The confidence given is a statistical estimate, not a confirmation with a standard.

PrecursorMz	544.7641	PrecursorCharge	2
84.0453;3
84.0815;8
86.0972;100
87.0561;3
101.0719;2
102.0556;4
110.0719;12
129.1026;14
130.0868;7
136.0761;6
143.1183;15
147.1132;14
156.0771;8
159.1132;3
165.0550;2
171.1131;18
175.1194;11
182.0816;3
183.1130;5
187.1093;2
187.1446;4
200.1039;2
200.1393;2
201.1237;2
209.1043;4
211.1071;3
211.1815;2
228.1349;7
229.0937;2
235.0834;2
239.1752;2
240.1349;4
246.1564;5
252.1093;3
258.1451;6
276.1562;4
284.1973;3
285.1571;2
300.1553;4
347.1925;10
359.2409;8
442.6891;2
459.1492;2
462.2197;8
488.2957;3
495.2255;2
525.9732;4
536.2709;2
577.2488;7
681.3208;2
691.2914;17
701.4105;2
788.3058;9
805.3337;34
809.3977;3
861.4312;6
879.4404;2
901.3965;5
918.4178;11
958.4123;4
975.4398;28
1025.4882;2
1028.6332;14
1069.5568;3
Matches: {"LGLNNDDAEK": 0.99}
Modified residues: none | Formula: C44H73N13O19 | Share of listed intensity explained: 70% | Bonds covered: 9 of 9 | Organism: Sordaria macrospora | Observed mass: 1087.514 Da
Peaks accounted for:
84.0453;3 [E-H2O immonium]
84.0815;8 [K-NH3 immonium]
86.0972;100 [L/I immonium]
87.0561;3 [N immonium]
101.0719;2 [?]
102.0556;4 [E immonium]
110.0719;12 [?]
129.1026;14 [y1-H2O]
130.0868;7 [y1-NH3]
136.0761;6 [?]
143.1183;15 [a2]
147.1132;14 [y1]
156.0771;8 [?]
159.1132;3 [?]
165.0550;2 [?]
171.1131;18 [b2]
175.1194;11 [?]
182.0816;3 [?]
183.1130;5 [?]
187.1093;2 [?]
187.1446;4 [?]
200.1039;2 [?]
200.1393;2 [internal LN-CO]
201.1237;2 [?]
209.1043;4 [?]
211.1071;3 [?]
211.1815;2 [?]
228.1349;7 [internal LN]
229.0937;2 [internal NN]
235.0834;2 [?]
239.1752;2 [?]
240.1349;4 [?]
246.1564;5 [?]
252.1093;3 [?]
258.1451;6 [y2-H2O]
276.1562;4 [y2]
284.1973;3 [b3]
285.1571;2 [internal GLN]
300.1553;4 [?]
347.1925;10 [y3]
359.2409;8 [?]
442.6891;2 [?]
459.1492;2 [internal NNDD]
462.2197;8 [y4]
488.2957;3 [?]
495.2255;2 [?]
525.9732;4 [?]
536.2709;2 [?]
577.2488;7 [y5]
681.3208;2 [?]
691.2914;17 [y6]
701.4105;2 [?]
788.3058;9 [y7-NH3]
805.3337;34 [y7]
809.3977;3 [?]
861.4312;6 [?]
879.4404;2 [?]
901.3965;5 [y8-NH3]
918.4178;11 [y8]
958.4123;4 [y9-NH3]
975.4398;28 [y9]
1025.4882;2 [?]
1028.6332;14 [?]
1069.5568;3 [?]

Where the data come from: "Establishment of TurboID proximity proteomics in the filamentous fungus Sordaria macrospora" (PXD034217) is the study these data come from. Source species: Sordaria macrospora. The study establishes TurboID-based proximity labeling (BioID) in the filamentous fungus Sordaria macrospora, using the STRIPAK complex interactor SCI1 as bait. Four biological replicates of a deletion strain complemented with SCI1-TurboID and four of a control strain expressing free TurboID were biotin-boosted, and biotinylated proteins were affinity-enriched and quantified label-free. Conditions of this sample: material: mycelium; medium: Sordaria Westergaard's medium with 50 nM biotin and 40 mg/L arginine; time: 4 days growth; treatment: biotin boost 10 µM, 30 min; extract: biotin affinity purification (Strep-Tactin). Cleaved with trypsin. Acquisition instrument: Q Exactive HF. Note that fragments of known charge are reported as if singly charged.